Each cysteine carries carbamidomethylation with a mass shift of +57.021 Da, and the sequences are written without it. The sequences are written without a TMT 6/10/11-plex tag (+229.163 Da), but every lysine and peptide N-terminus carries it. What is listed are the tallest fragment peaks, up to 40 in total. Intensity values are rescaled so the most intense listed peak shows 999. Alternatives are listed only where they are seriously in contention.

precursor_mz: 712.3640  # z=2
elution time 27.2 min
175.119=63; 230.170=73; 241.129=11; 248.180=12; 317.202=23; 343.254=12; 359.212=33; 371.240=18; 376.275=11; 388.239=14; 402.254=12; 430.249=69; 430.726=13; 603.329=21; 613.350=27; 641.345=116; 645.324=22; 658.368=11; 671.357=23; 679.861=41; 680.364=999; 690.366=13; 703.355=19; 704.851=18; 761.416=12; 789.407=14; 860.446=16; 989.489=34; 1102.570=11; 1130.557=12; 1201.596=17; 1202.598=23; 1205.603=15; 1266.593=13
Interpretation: SASQWAELM[Oxidation]R
ID confidence: fairly confident, 90%
Not ruled out: n/a
Chemical formula: C58[13C]4H99N16[15N]O19S | Mass error: +0.4 ppm | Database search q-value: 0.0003 | Source protein: NADH-quinone oxidoreductase (nuoG, A0ABX6NFY8) | Residues: 660-669 | Organism: Oceanidesulfovibrio marinus | Neutral mass: 1422.713 Da | Order not fixed by the main ion series: S3-Q4
Peak assignments:
y(1)	175.119
tag ion	230.170
b(1)	317.202
y(3)-CH4SO	371.240
b(2)	388.239
b(4)	603.329
precursor-CH4SO(2+)	680.364
precursor-H2O(2+)	703.355
a(5)	761.416
b(5)	789.407
b(6)	860.446
b(7)	989.489
b(8)	1102.570

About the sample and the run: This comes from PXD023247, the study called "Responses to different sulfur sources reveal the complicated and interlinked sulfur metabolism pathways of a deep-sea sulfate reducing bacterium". Origin (species): Oceanidesulfovibrio marinus. Recorded for this sample: run type: fraction series; strain: CS1; material: cells. Proteins were proteolysed with trypsin. Instrument: Q Exactive Plus; fragmentation: HCD.